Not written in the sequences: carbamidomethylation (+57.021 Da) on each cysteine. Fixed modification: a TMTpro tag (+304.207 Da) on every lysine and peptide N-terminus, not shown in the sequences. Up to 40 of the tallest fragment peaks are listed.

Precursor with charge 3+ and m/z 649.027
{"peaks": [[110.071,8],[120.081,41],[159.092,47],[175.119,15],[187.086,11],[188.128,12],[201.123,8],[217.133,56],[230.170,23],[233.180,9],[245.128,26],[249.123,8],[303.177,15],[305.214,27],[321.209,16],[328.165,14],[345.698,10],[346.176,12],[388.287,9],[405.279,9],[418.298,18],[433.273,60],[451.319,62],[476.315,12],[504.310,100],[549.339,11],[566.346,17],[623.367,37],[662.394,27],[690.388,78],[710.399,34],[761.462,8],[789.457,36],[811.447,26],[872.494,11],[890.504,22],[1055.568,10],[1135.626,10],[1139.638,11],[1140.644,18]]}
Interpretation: QAWVTPFTSGDK, probability 0.99
Mods: only the fixed ones | Molecular formula: C77[13C]14H139N17[15N]4O25 | Calculated monoisotopic mass: 1944.0602 Da | Share of listed intensity explained: 80% | Backbone bonds with an ion: 10 of 11 | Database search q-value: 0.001 | Protein: Short-chain specific acyl-CoA dehydrogenase, mitochondrial (ACADS, P16219) | Taxon: Homo sapiens | Neutral mass: 1944.059 Da
Peak labels: 451.319 -> y1; 566.346 -> y2; 623.367 -> y3; 710.399 -> y4; 811.447 -> y5; 1055.568 -> y7; 433.273 -> b1; 504.310 -> b2; 690.388 -> b3; 789.457 -> b4; 890.504 -> b5; 872.494 -> b5-H2O; 405.279 -> a1; 476.315 -> a2; 662.394 -> a3; 761.462 -> a4; 201.123 -> int VT; 217.133 -> int PF-CO; 245.128 -> int PF; 249.123 -> int FT; 328.165 -> int TPF-H2O; 346.176 -> int TPF; 120.081 -> imm(F); 159.092 -> imm(W); 305.214 -> whole tag

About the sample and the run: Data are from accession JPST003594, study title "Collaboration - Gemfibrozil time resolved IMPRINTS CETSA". Organism(s): Homo sapiens. Conditions of this sample: strain: PC3; fraction: 17. The protease here was trypsin. Instrument and fragmentation method: Q Exactive, HCD.